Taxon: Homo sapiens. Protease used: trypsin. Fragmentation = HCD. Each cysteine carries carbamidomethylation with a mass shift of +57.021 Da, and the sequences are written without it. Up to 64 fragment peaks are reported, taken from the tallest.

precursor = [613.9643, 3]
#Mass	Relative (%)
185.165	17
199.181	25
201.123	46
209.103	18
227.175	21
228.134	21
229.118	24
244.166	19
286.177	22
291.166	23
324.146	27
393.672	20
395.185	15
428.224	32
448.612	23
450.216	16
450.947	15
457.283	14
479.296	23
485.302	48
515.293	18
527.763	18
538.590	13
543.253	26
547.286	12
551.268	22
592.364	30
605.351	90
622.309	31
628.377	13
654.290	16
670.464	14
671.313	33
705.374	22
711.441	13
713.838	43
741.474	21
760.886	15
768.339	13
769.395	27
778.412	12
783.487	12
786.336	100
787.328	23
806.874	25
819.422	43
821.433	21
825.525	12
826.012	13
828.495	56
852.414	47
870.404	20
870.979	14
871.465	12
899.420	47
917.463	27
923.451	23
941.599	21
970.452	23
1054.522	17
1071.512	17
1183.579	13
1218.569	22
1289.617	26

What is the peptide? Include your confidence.
(+43.01)-AIWHAFTALDQDHSGK
Conf.: confident, 99%

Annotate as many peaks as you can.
{"228.134": "b(2)", "286.177": "int(TAL)", "291.166": "y(3)", "393.672": "y(7)^2", "395.185": "int(WHA)", "428.224": "y(4)", "450.216": "y(8)^2", "543.253": "y(5)", "551.268": "b(4)", "622.309": "b(5)", "654.290": "y(6)-17", "671.313": "y(6)", "713.838": "y(13)^2", "768.339": "y(7)-18", "786.336": "y(7)", "806.874": "y(14)^2", "852.414": "b(7)-18", "899.420": "y(8)", "923.451": "b(8)-18", "970.452": "y(9)", "1071.512": "y(10)", "1218.569": "y(11)", "1289.617": "y(12)"}